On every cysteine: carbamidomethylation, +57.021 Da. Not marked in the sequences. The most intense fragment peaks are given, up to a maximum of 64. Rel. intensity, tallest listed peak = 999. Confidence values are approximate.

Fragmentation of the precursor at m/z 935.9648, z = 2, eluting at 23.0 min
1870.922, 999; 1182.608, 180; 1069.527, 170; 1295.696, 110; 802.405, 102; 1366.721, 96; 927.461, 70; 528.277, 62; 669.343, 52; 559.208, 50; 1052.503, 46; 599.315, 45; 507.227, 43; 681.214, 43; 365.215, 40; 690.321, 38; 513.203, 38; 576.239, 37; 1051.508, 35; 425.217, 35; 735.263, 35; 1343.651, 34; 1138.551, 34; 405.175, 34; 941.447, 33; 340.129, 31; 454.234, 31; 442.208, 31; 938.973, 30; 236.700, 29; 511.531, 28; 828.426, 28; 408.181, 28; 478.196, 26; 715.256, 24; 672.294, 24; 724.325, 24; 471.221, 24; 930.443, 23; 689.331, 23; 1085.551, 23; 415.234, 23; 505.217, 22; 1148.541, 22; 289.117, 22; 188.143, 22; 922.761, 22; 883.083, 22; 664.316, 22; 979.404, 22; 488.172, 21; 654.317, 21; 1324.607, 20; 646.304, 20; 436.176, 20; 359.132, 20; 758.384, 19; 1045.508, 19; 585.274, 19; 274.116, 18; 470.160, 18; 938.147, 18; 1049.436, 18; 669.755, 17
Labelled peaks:
mz,ion
365.215,y3
528.277,y4
599.315,y5
1069.527,y9
1182.608,y10
1295.696,y11
1366.721,y12
576.239,b6
689.331,b7
802.405,b8
1343.651,b13
1051.508,y9-18
1052.503,y9-17
488.172,b5-17
559.208,b6-17
672.294,b7-17
927.461,precursor-17^2
1870.922,precursor
405.175,internal ADFA
Putative IDs:
- GNADFALIQNDIAYFAK, probable
Monoisotopic mass: 1869.9261 Da
Mass error: -5.9 ppm
Share of listed intensity explained: 65%
Backbone bonds with an ion: 7 of 16
Protein match: Immunogenic protein (imp, Q9HRU5)
Order not fixed by the main ion series: G1-F5, Q9-I12, F15-K17

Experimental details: The sample material stems from Halobacterium salinarum NRC-1. The study tests whether acclimation of Halobacterium salinarum to Early Earth and Mars analogue brines changes cell envelope composition and affects how well envelope proteins survive UV irradiation in brine. Cell envelope extracts from control and brine-acclimated cultures were incubated in a chaotropic brine (E2), with or without UV exposure, and their proteins were profiled by LC-MS/MS. Experimental condition: strain: NRC-1; material: cell envelope extract; extract: cell envelope proteins, tryptic digest. The proteins were cleaved with trypsin. The experiment used maXis as its mass spectrometer.